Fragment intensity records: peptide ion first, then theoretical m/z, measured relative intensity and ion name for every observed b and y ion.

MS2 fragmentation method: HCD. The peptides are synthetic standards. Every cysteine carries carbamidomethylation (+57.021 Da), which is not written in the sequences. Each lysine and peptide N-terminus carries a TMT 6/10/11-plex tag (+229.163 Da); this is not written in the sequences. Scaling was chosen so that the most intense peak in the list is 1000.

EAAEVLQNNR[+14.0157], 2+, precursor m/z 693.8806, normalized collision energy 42
189.1346,400 y1 / 303.1775,80 y2 /
359.2128,430 b1 / 417.2205,50 y3 /
430.2499,310 b2 / 501.2870,300 b3 /
545.2791,80 y4 / 630.3297,1000 b4 /
658.3631,70 y5 / 729.3980,630 b5 /
757.4315,130 y6 / 842.4821,210 b6 /
886.4741,60 y7 / 957.5112,80 y8 /
970.5406,60 b7 / 1028.5483,170 y9 /
1084.5836,30 b8

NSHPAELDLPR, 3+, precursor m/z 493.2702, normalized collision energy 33
175.1190,90 y1 / 272.1717,130 y2 /
284.6557,280 b3(2+) / 333.1821,100 b4(2+) /
344.2131,130 b1 / 368.7006,230 b5(2+) /
385.2558,520 y3 / 431.2452,500 b2 /
433.2219,260 b6(2+) / 455.7533,450 y8(2+) /
489.7639,40 b7(2+) / 500.2827,220 y4 /
547.2774,200 b8(2+) / 568.3041,1000 b3 /
603.8195,10 b9(2+) / 613.3668,280 y5 /
742.4094,490 y6 / 813.4465,400 y7 /
910.4993,220 y8

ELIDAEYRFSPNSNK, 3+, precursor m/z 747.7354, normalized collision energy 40
359.2128,960 b1 / 376.2757,800 y1 /
394.7268,60 y5(2+) / 472.2969,680 b2 /
490.3187,190 y2 / 577.3507,310 y3 /
585.3809,300 b3 / 589.8276,70 y8(2+) /
610.3297,110 b8(2+) / 671.3593,430 y9(2+) /
691.3936,290 y4 / 700.4079,1000 b4 /
735.8806,40 y10(2+) / 788.4464,620 y5 /
828.9126,70 y12(2+) / 875.4784,230 y6 /
885.4547,120 y13(2+) / 900.4876,580 b6 /
933.4652,90 b14(2+) / 941.9966,100 y14(2+) /
1022.5468,170 y7 / 1063.5509,100 b7

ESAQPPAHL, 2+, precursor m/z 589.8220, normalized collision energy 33
269.1608,420 y2 / 340.1979,20 y3 /
359.2128,40 b1 / 437.2507,60 y4 /
446.2448,40 b2 / 517.2819,140 b3 /
524.2747,280 b8(2+) / 534.3035,430 y5 /
645.3405,1000 b4 / 742.3933,50 b5 /
820.4312,10 y8 / 839.4460,10 b6 /
910.4832,400 b7

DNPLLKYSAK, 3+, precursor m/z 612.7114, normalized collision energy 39
345.1971,1000 b1 / 376.2757,520 y1 /
447.3128,310 y2 / 459.2401,850 b2 /
527.8367,320 y5(2+) / 534.3448,550 y3 /
556.2928,190 b3 / 570.3631,440 b6(2+) /
584.3787,240 y6(2+) / 640.9208,60 y7(2+) /
651.8947,120 b7(2+) / 669.3769,360 b4 /
689.4471,610 y8(2+) / 695.4108,180 b8(2+) /
697.4082,610 y4 / 730.9293,100 b9(2+) /
746.4686,330 y9(2+) / 782.4610,260 b5 /
1054.6661,100 y5 / 1167.7501,40 y6 /
1302.7822,20 b7

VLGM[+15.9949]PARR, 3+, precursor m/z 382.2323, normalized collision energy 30
175.1190,450 y1 / 201.6322,10 y3(2+) /
250.1586,390 y4(2+) / 329.2386,300 b1 /
331.2201,20 y2 / 402.2572,40 y3 /
408.7291,40 y7(2+) / 442.3227,130 b2 /
485.7889,30 b7(2+) / 499.3441,1000 b3 /
646.3796,50 b4

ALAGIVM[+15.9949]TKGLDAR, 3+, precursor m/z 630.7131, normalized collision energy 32
175.1190,48 y1 / 246.1561,1000 y2 /
301.2073,60 b1 / 414.2914,48 b2 /
444.7769,36 y6(2+) / 485.3285,36 b3 /
495.3007,12 y7(2+) / 531.2885,12 y5 /
542.3500,48 b4 / 618.3526,12 y9(2+) /
655.4340,84 b5 / 680.4254,36 b9(2+) /
703.4053,24 y11(2+) / 708.9361,12 b10(2+) /
738.9240,24 y12(2+) / 754.5024,36 b6 /
765.4781,24 b11(2+) / 795.4659,36 y13(2+) /
822.9916,723 b12(2+) / 858.5101,36 b13(2+)

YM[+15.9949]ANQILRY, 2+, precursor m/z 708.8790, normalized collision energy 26
182.0812,44 y1 / 338.1823,111 y2 /
393.2336,400 b1 / 451.2664,89 y3 /
540.2689,133 b2 / 564.3504,89 y4 /
611.3060,89 b3 / 618.3420,1000 b8(2+) /
692.4090,89 y5 / 725.3490,89 b4 /
806.4519,67 y6 / 853.4075,489 b5 /
877.4890,244 y7 / 966.4916,378 b6 /
1024.5244,311 y8 / 1079.5757,222 b7

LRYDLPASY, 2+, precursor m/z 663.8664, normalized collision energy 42
182.0812,150 y1 / 269.1132,70 y2 /
343.2543,40 b1 / 389.2265,1000 b4(2+) /
437.2031,20 y4 / 445.7685,60 b5(2+) /
494.2949,150 b6(2+) / 499.3554,40 b2 /
529.8134,40 b7(2+) / 662.4187,30 b3 /
777.4457,400 b4 / 890.5297,60 b5 /
987.5825,10 b6

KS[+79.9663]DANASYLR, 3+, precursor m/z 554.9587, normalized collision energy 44
175.1190,1000 y1 / 288.2030,60 y2 /
294.2177,100 b1(2+) / 377.7169,40 b2(2+) /
435.2303,130 b3(2+) / 451.2664,40 y3 /
470.7489,40 b4(2+) / 527.7704,110 b5(2+) /
538.2984,80 y4 / 563.2889,40 b6(2+) /
587.4281,20 b1 / 609.3355,70 y5 /
723.3784,80 y6 / 754.4265,20 b2 /
794.4155,340 y7 / 909.4424,50 y8

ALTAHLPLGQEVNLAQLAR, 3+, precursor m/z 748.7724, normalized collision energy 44
175.1190,140 y1 / 246.1561,30 y2 /
301.2073,200 b1 / 359.2401,30 y3 /
362.2212,160 b5(2+) / 414.2914,240 b2 /
418.7632,30 b6(2+) / 515.3391,660 b3 /
586.3762,1000 b4 / 671.4199,60 y6 /
723.4351,200 b5 / 785.4628,100 y7 /
836.5192,30 b6 / 884.5312,110 y8 /
1013.5738,70 y9 / 1141.6324,30 y10 /
1198.6538,160 y11 / 1311.7379,50 y12 /
1408.7906,110 y13

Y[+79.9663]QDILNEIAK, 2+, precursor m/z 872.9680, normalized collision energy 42
376.2757,540 y1 / 447.3128,450 y2 /
473.1999,340 b1 / 560.3969,180 y3 /
601.2584,150 b2 / 689.4395,110 y4 /
716.2854,1000 b3 / 803.4824,160 y5 /
829.3694,260 b4 / 916.5665,110 y6 /
942.4535,130 b5 / 1029.6505,60 y7 /
1056.4965,120 b6 / 1144.6775,20 y8 /
1185.5391,120 b7 / 1272.7361,20 y9 /
1298.6230,40 b8 / 1369.6602,20 b9

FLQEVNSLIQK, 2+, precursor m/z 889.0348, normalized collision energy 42
376.2757,560 y1 / 377.2386,1000 b1 /
490.3227,460 b2 / 504.3343,530 y2 /
617.4184,270 y3 / 618.3813,500 b3 /
730.5024,60 y4 / 747.4238,640 b4 /
817.5345,140 y5 / 846.4922,220 b5 /
931.5774,110 y6 / 960.5352,220 b6 /
1047.5673,200 b7 / 1159.6884,50 y8 /
1160.6512,120 b8 / 1273.7354,30 b9

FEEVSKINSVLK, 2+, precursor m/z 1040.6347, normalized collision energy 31
376.2757,1000 y1 / 377.2386,130 b1 /
489.3598,540 y2 / 506.2812,150 b2 /
635.3238,320 b3 / 675.4603,250 y4 /
723.4764,170 y9(2+) / 734.3922,320 b4 /
787.9977,380 y10(2+) / 789.5032,450 y5 /
796.4584,230 b10(2+) / 821.4243,160 b5 /
852.5190,220 y11(2+) / 902.5872,290 y6 /
1178.6821,320 b6 / 1291.7662,230 b7 /
1346.8772,230 y8 / 1405.8091,170 b8 /
1704.9937,230 b11